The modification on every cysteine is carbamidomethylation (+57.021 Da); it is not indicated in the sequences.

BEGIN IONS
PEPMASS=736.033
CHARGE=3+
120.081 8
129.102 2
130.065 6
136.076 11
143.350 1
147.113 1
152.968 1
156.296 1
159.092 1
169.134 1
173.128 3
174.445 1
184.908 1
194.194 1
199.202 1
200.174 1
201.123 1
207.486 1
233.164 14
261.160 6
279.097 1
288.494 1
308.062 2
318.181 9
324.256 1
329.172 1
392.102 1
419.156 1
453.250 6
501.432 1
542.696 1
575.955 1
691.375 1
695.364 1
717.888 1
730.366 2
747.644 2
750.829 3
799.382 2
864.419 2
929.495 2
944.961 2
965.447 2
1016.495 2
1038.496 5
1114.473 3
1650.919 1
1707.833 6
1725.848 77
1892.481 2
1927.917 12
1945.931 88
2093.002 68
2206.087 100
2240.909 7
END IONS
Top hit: IFGYPVGIVGNNGVLFSESAK, carrying a calcium ion in place of two protons (+37.947 Da) at an undetermined site
How sure: speculative
Runners-up: n/a
Fragment matches: 2206.09 precursor, 1945.93 y19, 1725.85 y17, 2093.00 y20, 233.16 a2, 1927.92 y19-18, 136.08 imm Y, 318.18 b3, 120.08 imm F, 1707.83 y17-18, 261.16 b2, 1038.50 y20-17^2, 944.96 y18^2, 129.10 y1-18, 147.11 y1, 201.12 y2-17

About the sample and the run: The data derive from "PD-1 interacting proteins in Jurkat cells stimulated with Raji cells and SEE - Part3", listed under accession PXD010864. Source species: Homo sapiens. Digested with trypsin. Measured on Orbitrap Fusion Lumos. Fragments with a clear isotope pattern were recalculated as singly charged ions.